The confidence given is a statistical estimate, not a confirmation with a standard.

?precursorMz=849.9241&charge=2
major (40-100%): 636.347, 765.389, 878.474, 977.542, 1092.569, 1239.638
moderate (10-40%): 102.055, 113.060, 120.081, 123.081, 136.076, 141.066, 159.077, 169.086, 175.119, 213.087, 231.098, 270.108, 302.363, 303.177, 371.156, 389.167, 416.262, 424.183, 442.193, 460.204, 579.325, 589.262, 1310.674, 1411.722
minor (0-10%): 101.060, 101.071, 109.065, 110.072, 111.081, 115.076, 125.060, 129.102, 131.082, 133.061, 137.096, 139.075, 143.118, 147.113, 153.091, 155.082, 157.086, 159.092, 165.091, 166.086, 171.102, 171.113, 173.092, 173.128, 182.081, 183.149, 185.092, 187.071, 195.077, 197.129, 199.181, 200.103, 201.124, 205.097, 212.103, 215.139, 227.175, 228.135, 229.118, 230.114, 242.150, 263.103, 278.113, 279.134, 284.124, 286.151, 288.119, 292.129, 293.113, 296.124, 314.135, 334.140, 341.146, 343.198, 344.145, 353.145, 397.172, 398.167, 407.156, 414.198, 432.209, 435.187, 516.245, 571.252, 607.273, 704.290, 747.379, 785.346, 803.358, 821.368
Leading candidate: GTETAFDVIEGYIQR, probability 0.99
Mods: none
Molecular formula: C75H115N19O26
Calculated monoisotopic mass: 1697.8261 Da
Mass error: +4.5 ppm
Share of listed intensity explained: 70%
Cleavages seen: 13 of 14
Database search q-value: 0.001
Precursor neutral mass: 1697.834 Da
Residues whose order the peaks leave open: G1-T2
Peak annotations: 1239.64: y10, 878.47: y7, 1092.57: y9, 636.35: y5, 765.39: y6, 977.54: y8, 1310.67: y11, 442.19: b5-H2O, 120.08: immonium F, 270.11: b3-H2O, 416.26: y3, 159.08: b2, 136.08: immonium Y, 175.12: y1, 303.18: y2, 371.16: b4-H2O, 141.07: b2-H2O, 589.26: b6-H2O, 579.33: y4, 213.09: int. TE-H2O, 1411.72: y12, 102.06: immonium E, 389.17: b4, 460.20: b5, 231.10: int. TE, 803.36: b8-H2O, 288.12: b3, 242.15: int. IQ, 173.09: int. TA, 187.07: int. EG, 131.08: a2, 704.29: b7-H2O, 101.07: immonium Q, 821.37: b8, 334.14: int. AFD, 435.19: int. TAFD, 286.15: y2-NH3, 263.10: int. FD, 607.27: b6, 747.38: y6-H2O, 432.21: a5, 155.08: int. TA-H2O

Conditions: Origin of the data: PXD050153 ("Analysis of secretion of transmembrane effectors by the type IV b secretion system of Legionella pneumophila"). The sample material stems from Legionella pneumophila. Peptides were generated by digestion with trypsin. The instrument in this experiment was Q Exactive; ions were fragmented by HCD.